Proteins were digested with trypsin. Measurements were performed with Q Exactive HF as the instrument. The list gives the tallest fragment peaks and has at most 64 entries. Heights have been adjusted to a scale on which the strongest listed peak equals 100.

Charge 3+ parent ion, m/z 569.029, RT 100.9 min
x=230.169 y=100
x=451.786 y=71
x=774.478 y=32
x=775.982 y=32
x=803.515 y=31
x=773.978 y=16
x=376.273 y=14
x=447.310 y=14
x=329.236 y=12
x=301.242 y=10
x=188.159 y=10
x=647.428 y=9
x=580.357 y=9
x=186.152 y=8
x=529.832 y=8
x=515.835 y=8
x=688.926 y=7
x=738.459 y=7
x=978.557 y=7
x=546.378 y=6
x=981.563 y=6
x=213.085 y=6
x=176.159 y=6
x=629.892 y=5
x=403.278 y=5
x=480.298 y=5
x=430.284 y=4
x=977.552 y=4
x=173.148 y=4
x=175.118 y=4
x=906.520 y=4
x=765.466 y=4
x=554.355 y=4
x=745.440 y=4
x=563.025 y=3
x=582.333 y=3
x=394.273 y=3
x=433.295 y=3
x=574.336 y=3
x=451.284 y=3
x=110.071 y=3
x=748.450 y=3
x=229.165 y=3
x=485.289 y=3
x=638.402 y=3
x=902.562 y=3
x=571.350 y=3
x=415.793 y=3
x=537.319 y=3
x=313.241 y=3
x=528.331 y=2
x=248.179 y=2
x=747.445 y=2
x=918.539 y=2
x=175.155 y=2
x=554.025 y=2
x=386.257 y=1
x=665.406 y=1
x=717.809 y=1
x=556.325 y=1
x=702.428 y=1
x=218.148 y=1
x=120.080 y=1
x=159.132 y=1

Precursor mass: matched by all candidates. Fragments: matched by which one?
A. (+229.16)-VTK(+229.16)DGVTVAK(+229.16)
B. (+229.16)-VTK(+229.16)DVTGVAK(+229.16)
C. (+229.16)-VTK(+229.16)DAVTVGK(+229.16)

A fits best.

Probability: 99%
What each peak is:
* 230.169 = intact tag
* 301.242 = a1
* 329.236 = b1
* 376.273 = y1
* 394.273 = b3++
* 430.284 = b2
* 447.310 = y2
* 451.786 = b4++
* 480.298 = b5++
* 529.832 = b6++
* 546.378 = y3
* 556.325 = TK(+229.16)D-H2O internal
* 563.025 = precursor-H2O+++
* 571.350 = b7-H2O++
* 574.336 = TK(+229.16)D internal
* 580.357 = b7++
* 629.892 = b8++
* 638.402 = y8++
* 647.428 = y4
* 665.406 = b9++
* 688.926 = y9++
* 803.515 = y6
* 902.562 = b4
* 918.539 = y7